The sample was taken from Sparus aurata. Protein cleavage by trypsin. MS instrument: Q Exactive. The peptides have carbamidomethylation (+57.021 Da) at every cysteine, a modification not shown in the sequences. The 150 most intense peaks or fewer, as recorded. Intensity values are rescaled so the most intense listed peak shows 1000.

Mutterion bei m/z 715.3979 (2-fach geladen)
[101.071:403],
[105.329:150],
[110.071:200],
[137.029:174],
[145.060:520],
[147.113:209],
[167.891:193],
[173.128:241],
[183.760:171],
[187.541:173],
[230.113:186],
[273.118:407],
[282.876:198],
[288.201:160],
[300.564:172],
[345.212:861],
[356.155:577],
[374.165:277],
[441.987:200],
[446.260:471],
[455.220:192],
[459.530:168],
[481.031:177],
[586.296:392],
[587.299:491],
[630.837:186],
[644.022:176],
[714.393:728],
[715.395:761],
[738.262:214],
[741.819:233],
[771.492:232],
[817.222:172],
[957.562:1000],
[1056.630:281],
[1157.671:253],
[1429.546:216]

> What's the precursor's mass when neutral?
Evaluating 2 × (m/z − 1.00728) gives 1428.781 Da.

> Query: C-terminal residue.
Lysine, written K.

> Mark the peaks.
147.113 = y1; 345.212 = y3; 446.260 = y4; 771.492 = y7; 957.562 = y9; 1056.630 = y10; 1157.671 = y11; 145.060 = b2; 273.118 = b3; 374.165 = b4; 356.155 = b4-H2O; 455.220 = b5-H2O; 715.395 = prec^2; 230.113 = int(QT); 101.071 = imm Q

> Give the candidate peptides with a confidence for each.
SGQTVGEVLLTPTK [99%]